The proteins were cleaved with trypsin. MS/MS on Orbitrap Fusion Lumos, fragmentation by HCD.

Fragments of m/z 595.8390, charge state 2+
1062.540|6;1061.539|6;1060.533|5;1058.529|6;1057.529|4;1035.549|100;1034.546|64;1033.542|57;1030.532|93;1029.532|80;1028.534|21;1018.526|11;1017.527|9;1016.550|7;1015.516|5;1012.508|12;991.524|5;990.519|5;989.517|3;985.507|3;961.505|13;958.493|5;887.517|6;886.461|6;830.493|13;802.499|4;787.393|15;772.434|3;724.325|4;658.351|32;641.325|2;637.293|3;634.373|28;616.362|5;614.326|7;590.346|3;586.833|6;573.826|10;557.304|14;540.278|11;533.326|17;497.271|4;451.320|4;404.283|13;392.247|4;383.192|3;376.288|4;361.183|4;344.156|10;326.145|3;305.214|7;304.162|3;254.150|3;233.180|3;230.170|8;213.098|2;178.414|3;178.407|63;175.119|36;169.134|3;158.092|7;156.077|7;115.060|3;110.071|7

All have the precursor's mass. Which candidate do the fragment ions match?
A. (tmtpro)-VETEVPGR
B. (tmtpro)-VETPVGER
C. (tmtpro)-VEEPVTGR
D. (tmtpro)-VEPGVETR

Answer: B ((tmtpro)-VETPVGER). Matched b and y ion counts: 8 for A, 12 for B, 6 for C and 6 for D.

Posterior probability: 99%
Assignments:
158.09: y1-NH3
175.12: y1
254.15: internal PVG
304.16: y2
305.21: intact tag
344.16: y3-NH3
361.18: y3
376.29: a1
383.19: internal PVGE
404.28: b1
533.33: b2
540.28: y5-NH3
557.30: y5
586.83: parent-H2O++
616.36: b3-H2O
634.37: b3
641.33: y6-NH3
658.35: y6
787.39: y7
802.50: a5
830.49: b5
887.52: b6
1016.55: b7